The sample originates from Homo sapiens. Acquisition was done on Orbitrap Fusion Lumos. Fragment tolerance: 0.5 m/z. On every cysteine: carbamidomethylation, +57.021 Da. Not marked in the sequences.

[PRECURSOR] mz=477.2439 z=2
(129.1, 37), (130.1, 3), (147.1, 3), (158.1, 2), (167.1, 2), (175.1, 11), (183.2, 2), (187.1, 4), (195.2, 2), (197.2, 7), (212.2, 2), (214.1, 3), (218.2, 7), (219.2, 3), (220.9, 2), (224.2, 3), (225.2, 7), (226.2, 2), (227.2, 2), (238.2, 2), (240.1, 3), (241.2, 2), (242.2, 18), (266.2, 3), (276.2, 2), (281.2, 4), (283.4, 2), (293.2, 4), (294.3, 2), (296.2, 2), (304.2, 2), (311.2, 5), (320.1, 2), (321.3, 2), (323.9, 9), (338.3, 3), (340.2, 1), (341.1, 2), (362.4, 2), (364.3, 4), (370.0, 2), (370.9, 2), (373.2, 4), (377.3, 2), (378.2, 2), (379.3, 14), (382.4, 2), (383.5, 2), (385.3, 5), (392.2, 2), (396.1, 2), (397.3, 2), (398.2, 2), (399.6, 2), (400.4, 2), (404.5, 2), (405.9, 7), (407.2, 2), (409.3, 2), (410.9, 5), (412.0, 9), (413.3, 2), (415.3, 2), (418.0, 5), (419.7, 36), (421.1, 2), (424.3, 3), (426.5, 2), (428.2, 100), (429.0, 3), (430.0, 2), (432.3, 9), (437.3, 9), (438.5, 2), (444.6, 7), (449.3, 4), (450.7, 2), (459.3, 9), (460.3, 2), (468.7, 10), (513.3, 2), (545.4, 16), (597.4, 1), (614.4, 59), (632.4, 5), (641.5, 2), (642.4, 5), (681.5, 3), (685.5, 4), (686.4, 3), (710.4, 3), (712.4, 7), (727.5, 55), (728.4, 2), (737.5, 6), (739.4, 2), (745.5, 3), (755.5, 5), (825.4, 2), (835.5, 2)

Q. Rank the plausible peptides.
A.
#1 KLS[Phospho]LQER 90%

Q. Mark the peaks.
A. 175.1 y1 | 304.2 y2 | 432.3 y3 | 545.4 y4 | 712.4 y5 | 242.2 b2 | 614.4 y5-H3PO4 | 727.5 y6-H3PO4 | 224.2 b2-H2O | 225.2 b2-NH3 | 311.2 b3-H3PO4 | 392.2 b3-NH3 | 424.3 b4-H3PO4 | 632.4 b5-H2O | 681.5 b6-H3PO4 | 428.2 prec-H3PO4++ | 728.4 y6-H3PO4 iso1

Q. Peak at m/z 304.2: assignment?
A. For m/z 304.2, the assignment is y2: the last 2 residues (ER), charge 1+.

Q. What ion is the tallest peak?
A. That peak, m/z 428.2, is prec-H3PO4++: the whole peptide after loss of phosphoric acid.

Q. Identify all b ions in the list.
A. b2.